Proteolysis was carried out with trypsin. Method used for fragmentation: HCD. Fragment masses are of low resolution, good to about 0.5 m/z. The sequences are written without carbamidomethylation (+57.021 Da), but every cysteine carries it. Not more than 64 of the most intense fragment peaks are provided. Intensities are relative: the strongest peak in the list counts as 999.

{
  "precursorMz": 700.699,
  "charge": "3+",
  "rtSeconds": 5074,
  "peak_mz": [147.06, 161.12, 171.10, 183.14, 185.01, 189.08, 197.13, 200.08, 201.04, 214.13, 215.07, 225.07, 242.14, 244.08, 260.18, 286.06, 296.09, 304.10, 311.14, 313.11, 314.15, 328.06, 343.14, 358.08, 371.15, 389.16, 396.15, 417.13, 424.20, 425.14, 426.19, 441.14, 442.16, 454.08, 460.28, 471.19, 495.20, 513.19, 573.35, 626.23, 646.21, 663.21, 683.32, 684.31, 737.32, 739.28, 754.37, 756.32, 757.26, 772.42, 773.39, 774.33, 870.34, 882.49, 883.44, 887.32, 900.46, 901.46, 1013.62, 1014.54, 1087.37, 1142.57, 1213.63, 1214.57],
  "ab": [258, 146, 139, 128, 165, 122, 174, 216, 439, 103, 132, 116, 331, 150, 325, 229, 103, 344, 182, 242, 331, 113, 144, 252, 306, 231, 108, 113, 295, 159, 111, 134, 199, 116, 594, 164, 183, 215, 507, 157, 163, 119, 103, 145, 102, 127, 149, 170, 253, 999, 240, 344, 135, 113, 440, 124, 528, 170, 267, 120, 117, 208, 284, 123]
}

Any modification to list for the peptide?
No, none to report.

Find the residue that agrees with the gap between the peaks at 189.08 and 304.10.
A gap of 115.02 fits aspartate (D), residue mass 115.03.

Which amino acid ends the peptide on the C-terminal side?
Lysine, written K.

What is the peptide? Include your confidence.
1. STDLNDQIAELQAQIAELK (99%)

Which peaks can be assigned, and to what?
147.06: y1
161.12: a2
171.10: b2-H2O
189.08: b2
242.14: y2-H2O
260.18: y2
286.06: b3-H2O
304.10: b3
389.16: y3 or a4
417.13: b4
460.28: y4
513.19: b5-H2O
573.35: y5
646.21: b6
754.37: y7-H2O
756.32: b7-H2O
757.26: b7-NH3
772.42: y7
773.39: y7 M+1
774.33: b7
870.34: b8-NH3
882.49: y8-H2O
883.44: y8-NH3
887.32: b8
900.46: y8
901.46: y8 M+1
1013.62: y9
1014.54: y9 M+1
1087.37: b10
1142.57: y10
1213.63: y11
1214.57: y11 M+1

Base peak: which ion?
Peak at m/z 772.42, assigned y7: the last 7 residues (AQIAELK), charge 1+.

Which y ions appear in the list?
y1, y2, y4, y5, y7, y8, y9, y10 and y11.